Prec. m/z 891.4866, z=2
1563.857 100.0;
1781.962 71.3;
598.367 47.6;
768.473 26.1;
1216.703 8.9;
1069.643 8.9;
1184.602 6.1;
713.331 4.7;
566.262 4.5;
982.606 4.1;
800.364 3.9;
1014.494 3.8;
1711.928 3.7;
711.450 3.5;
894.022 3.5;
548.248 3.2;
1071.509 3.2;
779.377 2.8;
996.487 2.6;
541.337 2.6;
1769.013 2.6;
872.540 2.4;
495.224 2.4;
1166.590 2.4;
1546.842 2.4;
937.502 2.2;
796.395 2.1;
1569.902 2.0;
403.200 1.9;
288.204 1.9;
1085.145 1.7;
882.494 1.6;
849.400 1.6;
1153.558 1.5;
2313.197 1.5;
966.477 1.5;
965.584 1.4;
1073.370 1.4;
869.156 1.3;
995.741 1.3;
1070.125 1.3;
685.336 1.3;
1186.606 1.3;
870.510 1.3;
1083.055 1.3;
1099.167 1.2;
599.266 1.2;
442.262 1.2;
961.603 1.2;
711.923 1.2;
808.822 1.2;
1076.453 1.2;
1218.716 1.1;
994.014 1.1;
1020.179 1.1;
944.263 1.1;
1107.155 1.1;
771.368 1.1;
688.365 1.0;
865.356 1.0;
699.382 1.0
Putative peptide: AFPSYFSK[+86.0368]GIPNVLR 90%
Mods: hydroxyisobutyrylation on K8
Chemical formula: C85H128N20O22
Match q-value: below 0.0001
Source protein: Cytochrome b-c1 complex subunit 8 (Uqcrq, Q9CQ69)
Position in protein: 26-40
Taxon: Mus musculus
Observed mass: 1780.959 Da
Fragment matches:
1563.857 100.0 y13;
1781.962 71.3 prec;
598.367 47.6 y5;
768.473 26.1 y7;
1216.703 8.9 y10;
1069.643 8.9 y9;
1184.602 6.1 b10;
713.331 4.7 b6;
566.262 4.5 b5;
982.606 4.1 y8;
800.364 3.9 b7;
1014.494 3.8 b8;
1711.928 3.7 ?;
711.450 3.5 y6;
894.022 3.5 ?;
548.248 3.2 b5-H2O;
1071.509 3.2 b9;
779.377 2.8 ?;
996.487 2.6 b8-H2O;
541.337 2.6 ?;
1769.013 2.6 ?;
872.540 2.4 ?;
495.224 2.4 FPSY internal;
1166.590 2.4 b10-H2O;
1546.842 2.4 y13-NH3;
937.502 2.2 ?;
796.395 2.1 ?;
1569.902 2.0 ?;
403.200 1.9 b4;
288.204 1.9 y2;
1085.145 1.7 ?;
882.494 1.6 ?;
849.400 1.6 ?;
1153.558 1.5 ?;
2313.197 1.5 ?;
966.477 1.5 ?;
965.584 1.4 y8-NH3;
1073.370 1.4 ?;
869.156 1.3 ?;
995.741 1.3 ?;
1070.125 1.3 ?;
685.336 1.3 a6;
1186.606 1.3 ?;
870.510 1.3 ?;
1083.055 1.3 ?;
1099.167 1.2 ?;
599.266 1.2 ?;
442.262 1.2 ?;
961.603 1.2 ?;
711.923 1.2 ?;
808.822 1.2 ?;
1076.453 1.2 ?;
1218.716 1.1 ?;
994.014 1.1 ?;
1020.179 1.1 ?;
944.263 1.1 ?;
1107.155 1.1 ?;
771.368 1.1 ?;
688.365 1.0 ?;
865.356 1.0 ?;
699.382 1.0 ?

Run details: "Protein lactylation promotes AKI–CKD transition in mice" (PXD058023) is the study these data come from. Sample organism: Mus musculus. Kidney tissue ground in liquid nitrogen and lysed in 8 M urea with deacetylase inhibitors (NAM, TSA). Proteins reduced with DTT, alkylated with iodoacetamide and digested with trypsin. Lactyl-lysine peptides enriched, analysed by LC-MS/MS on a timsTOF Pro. Sample conditions: material: kidney. Protein digestion was performed with trypsin. The spectra were recorded on timsTOF Pro. The peak lists were processed by MaxQuant, which moves fragments of known charge to their 1+ m/z.